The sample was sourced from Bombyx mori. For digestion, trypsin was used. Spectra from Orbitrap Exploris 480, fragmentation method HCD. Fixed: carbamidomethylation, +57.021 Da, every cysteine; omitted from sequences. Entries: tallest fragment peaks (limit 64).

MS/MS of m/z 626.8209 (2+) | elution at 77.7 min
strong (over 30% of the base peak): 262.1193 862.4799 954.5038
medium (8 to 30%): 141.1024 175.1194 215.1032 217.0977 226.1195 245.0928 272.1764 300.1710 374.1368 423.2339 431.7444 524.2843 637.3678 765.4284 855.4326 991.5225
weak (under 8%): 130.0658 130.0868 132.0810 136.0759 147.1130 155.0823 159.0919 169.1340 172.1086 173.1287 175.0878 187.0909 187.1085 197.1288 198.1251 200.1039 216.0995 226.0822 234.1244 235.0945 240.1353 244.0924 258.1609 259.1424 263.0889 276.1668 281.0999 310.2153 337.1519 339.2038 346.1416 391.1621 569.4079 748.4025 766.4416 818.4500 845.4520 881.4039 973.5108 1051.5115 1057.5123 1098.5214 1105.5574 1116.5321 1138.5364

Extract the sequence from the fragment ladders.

At charge 2+, a precursor m/z of 626.8209 gives a neutral mass of 1251.627 Da.

Take water plus a proton (19.018) as the start and read the y series from the C-terminus:
y1 175.1194: +156.1016 = R
y2 276.1668: +101.0474 = T
y3 423.2339: +147.0671 = F
y4 524.2843: +101.0504 = T
y5 637.3678: +113.0835 = L/I
y6 765.4284: +128.0606 = Q
y7 862.4799: +97.0515 = P
y8 991.5225: +129.0426 = E
y9 1105.5574: +114.0349 = N
Spacing between the final y ion and MH+: 147.08 = F

Here is the b series, read from the N-terminus and starting from a proton (1.007):
b2 262.1193: +261.1120 = a gap that may be F + N (this step gives no order)
b3 391.1621: +129.0428 = E

The peptide FNEPQLTFTR is the match, with a theoretical mass of 1251.625 Da. Caveat: nothing in these steps tells L from I.

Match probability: 0.99
Interpreted peaks: 175.1194 = y1, 198.1251 = internal PQ-28, 216.0995 = internal NE-28, 226.0822 = internal NE-18, 226.1195 = internal PQ, 234.1244 = a2, 244.0924 = internal NE, 245.0928 = b2-17, 259.1424 = y2-17, 262.1193 = b2, 276.1668 = y2, 339.2038 = internal PQL, 374.1368 = b3-17, 391.1621 = b3, 423.2339 = y3, 431.7444 = y7^2+, 524.2843 = y4, 637.3678 = y5, 748.4025 = y6-17, 765.4284 = y6, 845.4520 = y7-17, 862.4799 = y7, 973.5108 = y8-18, 991.5225 = y8, 1105.5574 = y9